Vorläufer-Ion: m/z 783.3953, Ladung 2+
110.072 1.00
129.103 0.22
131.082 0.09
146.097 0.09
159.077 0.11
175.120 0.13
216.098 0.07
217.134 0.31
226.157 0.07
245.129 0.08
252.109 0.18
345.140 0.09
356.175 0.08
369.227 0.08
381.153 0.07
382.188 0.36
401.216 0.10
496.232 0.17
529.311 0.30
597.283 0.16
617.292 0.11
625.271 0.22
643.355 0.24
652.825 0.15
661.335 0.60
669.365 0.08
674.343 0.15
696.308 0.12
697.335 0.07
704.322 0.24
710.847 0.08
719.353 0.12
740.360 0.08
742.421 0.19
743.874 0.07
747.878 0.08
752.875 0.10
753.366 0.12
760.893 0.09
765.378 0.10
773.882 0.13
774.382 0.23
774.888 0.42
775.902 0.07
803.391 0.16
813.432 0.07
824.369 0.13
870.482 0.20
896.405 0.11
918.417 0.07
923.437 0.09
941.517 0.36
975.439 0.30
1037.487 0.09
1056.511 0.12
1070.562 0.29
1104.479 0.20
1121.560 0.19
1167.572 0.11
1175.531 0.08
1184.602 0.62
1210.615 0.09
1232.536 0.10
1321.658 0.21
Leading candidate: [Delta:H(2)C(2)]-AFHNEAQVNPERK (more likely than not)
Neutral mass: 1564.776 Da
Peak identities:
529.311 → y4
643.355 → y5
742.421 → y6
870.482 → y7
941.517 → y8
1070.562 → y9
1184.602 → y10
1321.658 → y11
661.335 → y11²⁺
245.129 → b2
382.188 → b3
496.232 → b4
625.271 → b5
696.308 → b6
824.369 → b7
923.437 → b8
1037.487 → b9
129.103 → y1-H2O
1167.572 → y10-NH3
652.825 → y11-NH3²⁺
217.134 → a2
774.382 → precursor-H2O²⁺
774.888 → precursor-NH3²⁺
252.109 → int(HN)
381.153 → int(HNE)
110.072 → H immonium

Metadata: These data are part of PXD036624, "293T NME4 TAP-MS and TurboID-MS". Species: Homo sapiens. The sample: strain: HEK293T; material: cells; treatment: bait: NME4. Enzymatic digestion was performed using trypsin. Run on Q Exactive HF, fragmented with HCD.